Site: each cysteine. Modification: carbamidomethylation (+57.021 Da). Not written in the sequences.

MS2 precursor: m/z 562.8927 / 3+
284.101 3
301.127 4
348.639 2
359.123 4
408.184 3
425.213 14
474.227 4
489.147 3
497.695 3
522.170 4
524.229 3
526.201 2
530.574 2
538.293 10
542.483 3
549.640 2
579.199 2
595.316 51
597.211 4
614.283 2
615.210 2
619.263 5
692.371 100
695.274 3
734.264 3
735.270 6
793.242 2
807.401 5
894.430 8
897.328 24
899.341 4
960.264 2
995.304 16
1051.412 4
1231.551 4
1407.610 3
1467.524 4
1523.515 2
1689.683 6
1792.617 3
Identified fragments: 425.21 = y3 +SYR; 538.29 = y4 +I; 595.32 = y5 +G; 692.37 = y6 +P; 807.40 = y7 +D; 894.43 = y8 +S; 301.13 = b2 +YH; 793.24 = b6; 995.30 = b8 +SD; 408.18 = y3-NH3; 1231.55 = y11-H3PO4; 695.27 = b6-H3PO4; 897.33 = b8-H3PO4; 489.15 = b8-H2O²⁺; 497.70 = b9-H3PO4²⁺; 1051.41 = b10-H3PO4; 526.20 = b10-H3PO4²⁺
Candidates, best first:
1. YHGHS[Phospho]MSDPGISYR (0.85)
2. something else (0.15)
Mods: phosphorylation on S5 | Elemental formula: C69H100N21O25PS | Calculated monoisotopic mass: 1685.6658 Da | Matched intensity: 76% | Organism: Mus musculus | Order taken from the database: Y1-H2, G3-M6, S12-R14

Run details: The biological source of the sample is Mus musculus. The sample: material: sperm from caudal epididymis; time: 8 weeks old; multiplexed genotypes: Tmem232 knockout and wild type. Enzyme used for proteolysis: trypsin. The experiment used timsTOF Pro as its mass spectrometer. Fragment peaks have been charge-reduced to 1+ wherever their charge could be determined.